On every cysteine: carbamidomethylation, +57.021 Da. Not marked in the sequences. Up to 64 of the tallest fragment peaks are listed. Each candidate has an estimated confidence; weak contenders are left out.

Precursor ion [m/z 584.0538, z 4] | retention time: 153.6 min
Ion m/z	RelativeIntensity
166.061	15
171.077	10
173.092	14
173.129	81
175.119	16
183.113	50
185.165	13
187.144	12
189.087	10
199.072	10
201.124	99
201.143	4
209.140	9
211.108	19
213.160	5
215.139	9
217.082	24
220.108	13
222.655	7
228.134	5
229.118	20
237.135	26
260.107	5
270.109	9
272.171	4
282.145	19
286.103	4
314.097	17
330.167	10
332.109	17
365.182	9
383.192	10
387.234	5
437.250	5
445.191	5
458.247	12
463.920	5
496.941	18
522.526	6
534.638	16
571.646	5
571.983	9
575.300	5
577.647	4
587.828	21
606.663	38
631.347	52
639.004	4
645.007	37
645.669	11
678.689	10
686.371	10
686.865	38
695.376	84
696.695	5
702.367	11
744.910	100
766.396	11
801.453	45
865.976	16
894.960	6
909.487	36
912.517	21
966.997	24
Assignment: EVATN[Deamidated]SELVQSGKSEISELRR (firm)
Mods: deamidation on N5; Formula: C96H165N29O38; Precursor error: -0.4 ppm; Backbone bonds with an ion: 13 of 20; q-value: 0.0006; Observed mass: 2332.186 Da; Residues whose order the peaks leave open: E1-V2, G12-E15, I16-E18, L19-R20
Fragment assignments: 175.119: y1, 222.655: y3^2, 387.234: y6^2, 587.828: y10^2, 631.347: y11^2, 695.376: y12^2, 463.920: y12^3, 744.910: y13^2, 496.941: y13^3, 801.453: y14^2, 534.638: y14^3, 865.976: y15^2, 577.647: y15^3, 909.487: y16^2, 606.663: y16^3, 966.997: y17^2, 645.007: y17^3, 678.689: y18^3, 702.367: y19^3, 229.118: b2, 686.371: y12-H2O^2, 686.865: y12-NH3^2, 211.108: b2-H2O, 282.145: b3-H2O, 383.192: b4-H2O, 201.124: a2, 173.092: int AT, 185.165: int LV-CO, 189.087: int TN[Deamidated]-CO, 199.072: int TN[Deamidated]-H2O, 213.160: int LV, 217.082: int TN[Deamidated], 228.134: int VQ, 314.097: int N[Deamidated]SE-H2O, 330.167: int SEL, 332.109: int N[Deamidated]SE, 445.191: int N[Deamidated]SEL

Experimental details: Species: Escherichia coli. Marine planktonic community metaproteomes were collected from the Pacific, Atlantic and Southern Ocean across depths and three size fractions. The design compares size fractions and depth layers of the water column. Seawater filtered to >0.8, 0.2-0.8 and <0.2 µm fractions; urea/thiourea lysis, bead-beating, FASP trypsin digestion, C18 desalting; 90 min nanoLC gradient, Q Exactive, DDA. Peptides were produced with trypsin as the protease. Instrument | Q Exactive.